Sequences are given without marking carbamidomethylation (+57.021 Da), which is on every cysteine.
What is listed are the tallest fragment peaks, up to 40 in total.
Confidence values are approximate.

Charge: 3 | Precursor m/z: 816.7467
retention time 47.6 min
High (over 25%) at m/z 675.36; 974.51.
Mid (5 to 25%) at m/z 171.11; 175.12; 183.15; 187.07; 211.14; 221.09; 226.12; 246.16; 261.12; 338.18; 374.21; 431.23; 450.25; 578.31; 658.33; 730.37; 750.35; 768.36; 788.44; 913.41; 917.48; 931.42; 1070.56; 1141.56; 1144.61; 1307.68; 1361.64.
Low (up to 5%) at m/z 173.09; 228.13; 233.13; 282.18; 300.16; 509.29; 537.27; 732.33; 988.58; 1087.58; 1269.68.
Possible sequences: {"YGSSPYLYPLYGLGELPQGFAR": 0.99}
Mods: none; Molecular formula: C117H166N26O32; Calculated mass: 2447.2161 Da; Precursor error: +0.9 ppm; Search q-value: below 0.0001; Residues whose order the peaks leave open: Y1-G2, S3-L7, P9-L10, G19-F20
Peaks accounted for: 675.36 -> y6 | 974.51 -> y9 | 788.44 -> y7 | 338.18 -> y6 2+ | 1144.61 -> y11 | 374.21 -> int PYL | 917.48 -> y8 | 175.12 -> y1 | 1070.56 -> y10-NH3 | 450.25 -> y4 | 183.15 -> int PL-CO | 211.14 -> int PL | 187.07 -> int GE | 261.12 -> int PY | 578.31 -> y5 | 1141.56 -> b10 | 931.42 -> b8 | 658.33 -> y6-NH3 | 226.12 -> int PQ | 768.36 -> b7 | 221.09 -> b2 | 431.23 -> int PLYG | 913.41 -> b8-H2O | 750.35 -> b7-H2O | 1361.64 -> b12 | 171.11 -> int GL | 246.16 -> y2 | 1307.68 -> y12 | 537.27 -> int PYLY | 300.16 -> int LGE | 1087.58 -> y10 | 233.13 -> int PY-CO | 228.13 -> int GLG

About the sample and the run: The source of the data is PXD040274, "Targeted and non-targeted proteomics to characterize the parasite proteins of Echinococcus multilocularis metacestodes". The sample was obtained from Echinococcus multilocularis. Sample details: material: metacestode vesicle tissue; method: nanoLC C18, Q Exactive, data-dependent label-free. The proteins had been digested by trypsin. How were the ions fragmented? By HCD.